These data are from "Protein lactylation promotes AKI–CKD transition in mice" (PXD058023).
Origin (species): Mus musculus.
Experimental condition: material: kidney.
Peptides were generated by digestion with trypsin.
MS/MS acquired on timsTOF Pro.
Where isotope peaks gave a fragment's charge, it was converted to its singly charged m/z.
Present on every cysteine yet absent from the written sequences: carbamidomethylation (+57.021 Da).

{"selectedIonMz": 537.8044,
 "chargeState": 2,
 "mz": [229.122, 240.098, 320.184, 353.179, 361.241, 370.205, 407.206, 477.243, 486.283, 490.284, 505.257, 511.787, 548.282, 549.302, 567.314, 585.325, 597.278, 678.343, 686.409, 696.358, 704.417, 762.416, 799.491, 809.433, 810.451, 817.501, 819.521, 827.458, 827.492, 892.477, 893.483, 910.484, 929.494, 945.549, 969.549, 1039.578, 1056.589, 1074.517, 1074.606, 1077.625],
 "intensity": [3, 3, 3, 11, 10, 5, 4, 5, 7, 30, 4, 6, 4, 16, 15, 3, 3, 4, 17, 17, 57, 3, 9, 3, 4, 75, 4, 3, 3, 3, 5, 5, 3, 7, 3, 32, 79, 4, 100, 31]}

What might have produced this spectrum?
EQLK[hydroxyisobutyryl]ELTK (prob. 90%)

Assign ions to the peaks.
y3 (361.241), y4 (490.284), y5 (704.417), y6 (817.501), y7 (945.549), b4 (585.325), b6 (827.458), y5-H2O (686.409), y6-H2O (799.491), b2-H2O (240.098), b3-H2O (353.179), b4-H2O (567.314), b5-H2O (696.358), b6-H2O (809.433), b7-H2O (910.484), precursor (1074.606)